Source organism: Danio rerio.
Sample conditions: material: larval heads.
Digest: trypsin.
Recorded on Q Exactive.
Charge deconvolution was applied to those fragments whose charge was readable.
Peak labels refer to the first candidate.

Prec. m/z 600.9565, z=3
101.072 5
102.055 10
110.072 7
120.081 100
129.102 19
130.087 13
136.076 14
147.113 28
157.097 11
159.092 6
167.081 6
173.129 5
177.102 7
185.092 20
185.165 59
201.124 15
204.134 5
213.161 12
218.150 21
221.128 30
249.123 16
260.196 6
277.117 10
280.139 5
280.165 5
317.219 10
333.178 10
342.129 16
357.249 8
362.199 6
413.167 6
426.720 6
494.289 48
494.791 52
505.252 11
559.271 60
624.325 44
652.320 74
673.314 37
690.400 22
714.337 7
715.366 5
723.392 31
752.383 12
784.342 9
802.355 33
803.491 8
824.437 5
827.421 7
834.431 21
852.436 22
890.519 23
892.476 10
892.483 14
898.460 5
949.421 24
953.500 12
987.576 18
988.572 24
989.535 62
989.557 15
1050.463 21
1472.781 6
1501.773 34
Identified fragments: E immonium (102.06) | F immonium (120.08) | y1-H2O (129.10) | y1-NH3 (130.09) | y1 (147.11) | y2-NH3 (201.12) | y2 (218.15) | internal TF-CO (221.13) | internal TF (249.12) | internal FE (277.12) | y5++ (280.14) | y3 (333.18) | internal PED (342.13) | internal PEDA (413.17) | b8++ (426.72) | b5 (505.25) | y5 (559.27) | a6 (624.33) | b6 (652.32) | y6 (673.31) | y7-H2O (784.34) | y7 (802.36) | a8 (824.44) | b8-H2O (834.43) | b8 (852.44) | y8 (949.42) | y9 (1050.46)
Proposed peptide: SRGFGFVTFENPEDAK [near certain, 99%]
Modifications: none
Elemental formula: C81H117N21O26
Precursor error: -0.1 ppm
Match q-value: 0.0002
Protein's organism: Danio rerio
Observed mass: 1799.848 Da